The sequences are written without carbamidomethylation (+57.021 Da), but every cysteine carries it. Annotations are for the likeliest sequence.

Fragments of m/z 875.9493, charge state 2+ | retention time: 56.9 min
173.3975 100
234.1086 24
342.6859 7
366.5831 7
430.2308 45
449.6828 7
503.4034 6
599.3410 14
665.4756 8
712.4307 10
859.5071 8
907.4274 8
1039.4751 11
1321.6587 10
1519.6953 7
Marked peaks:
mz,ion
234.1086,y2
430.2308,y4
1039.4751,y9
599.3410,b6
712.4307,b7
1321.6587,b12
Best match: VESLLGIFFADEPVTN
Conf.: fairly high, 90%
Other contenders: none found
Molecular formula: C81H123N17O26
Calculated mass: 1749.8825 Da
Explained intensity: 42%
Bonds covered: 4 of 15
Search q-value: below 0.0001
Organism: Ferrimicrobium acidiphilum
Observed mass: 1749.884 Da
Peptide ends: one end was not made by the enzyme
Order taken from the database: V1-G6, F8-E12, P13-V14, T15-N16

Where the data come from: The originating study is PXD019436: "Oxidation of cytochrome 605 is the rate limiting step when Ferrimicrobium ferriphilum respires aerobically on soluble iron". The sample was sourced from Ferrimicrobium acidiphilum DSM 19497. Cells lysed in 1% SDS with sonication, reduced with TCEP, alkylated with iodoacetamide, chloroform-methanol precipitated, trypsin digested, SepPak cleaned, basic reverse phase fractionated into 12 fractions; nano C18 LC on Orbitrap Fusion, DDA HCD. The sample: run type: fraction series; strain: DSM 19497; material: cells; fraction: basic reverse phase fraction 03. Proteins were proteolysed with trypsin. Recorded with HCD fragmentation (instrument: Orbitrap Fusion).